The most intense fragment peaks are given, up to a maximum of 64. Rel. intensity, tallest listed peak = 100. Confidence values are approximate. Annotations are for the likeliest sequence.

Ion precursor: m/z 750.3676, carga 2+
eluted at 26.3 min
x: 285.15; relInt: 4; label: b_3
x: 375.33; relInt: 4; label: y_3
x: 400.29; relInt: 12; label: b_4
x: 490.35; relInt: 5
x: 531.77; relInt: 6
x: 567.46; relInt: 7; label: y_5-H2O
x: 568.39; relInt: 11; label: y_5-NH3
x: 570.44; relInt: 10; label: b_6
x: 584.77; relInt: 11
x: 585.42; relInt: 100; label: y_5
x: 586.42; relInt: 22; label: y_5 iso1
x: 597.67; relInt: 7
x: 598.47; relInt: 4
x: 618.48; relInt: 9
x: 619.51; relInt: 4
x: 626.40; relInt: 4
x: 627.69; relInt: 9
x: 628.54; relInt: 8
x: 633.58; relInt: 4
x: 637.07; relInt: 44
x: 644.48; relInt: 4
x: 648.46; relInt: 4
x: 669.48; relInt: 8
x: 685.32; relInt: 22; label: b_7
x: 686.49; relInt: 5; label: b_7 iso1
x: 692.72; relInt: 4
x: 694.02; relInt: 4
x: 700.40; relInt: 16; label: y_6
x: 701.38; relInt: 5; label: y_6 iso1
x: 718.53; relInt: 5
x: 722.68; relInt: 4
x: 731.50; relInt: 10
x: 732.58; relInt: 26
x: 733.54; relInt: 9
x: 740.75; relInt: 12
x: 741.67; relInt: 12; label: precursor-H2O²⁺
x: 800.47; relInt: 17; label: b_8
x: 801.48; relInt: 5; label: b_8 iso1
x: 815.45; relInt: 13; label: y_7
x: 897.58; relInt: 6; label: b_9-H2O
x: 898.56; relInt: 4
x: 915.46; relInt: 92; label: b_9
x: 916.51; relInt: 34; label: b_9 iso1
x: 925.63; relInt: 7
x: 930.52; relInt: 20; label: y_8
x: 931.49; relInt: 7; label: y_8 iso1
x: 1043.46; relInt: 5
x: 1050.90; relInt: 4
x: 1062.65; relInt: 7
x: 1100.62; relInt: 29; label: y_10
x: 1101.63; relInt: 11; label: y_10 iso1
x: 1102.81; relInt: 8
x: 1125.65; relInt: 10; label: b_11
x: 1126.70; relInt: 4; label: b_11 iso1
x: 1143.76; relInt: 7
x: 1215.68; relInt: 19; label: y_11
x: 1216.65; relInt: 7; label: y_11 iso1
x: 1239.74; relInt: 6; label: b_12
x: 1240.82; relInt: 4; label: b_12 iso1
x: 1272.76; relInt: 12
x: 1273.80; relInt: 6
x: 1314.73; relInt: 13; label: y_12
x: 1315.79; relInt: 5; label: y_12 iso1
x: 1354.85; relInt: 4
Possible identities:
* GKVDGLDDDPLNNK (99%)
Mods: none; Mass error: -3.8 ppm; Bonds covered: 9 of 13; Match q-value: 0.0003; Taxon: Bacillus subtilis; Measured neutral mass: 1498.721 Da; Order taken from the database: G1-K2, G5-L6, P10-L11, N13-K14

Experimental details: Species sampled: Bacillus subtilis subsp. subtilis str. 168. Sample conditions: strain: 168 trp+; material: cells (intracellular proteins); extract: Arg-C digest; method: LTQ Orbitrap Elite, CID. The peptide ions were fragmented by CID. Low-resolution MS/MS; allow 0.5 m/z on fragment masses.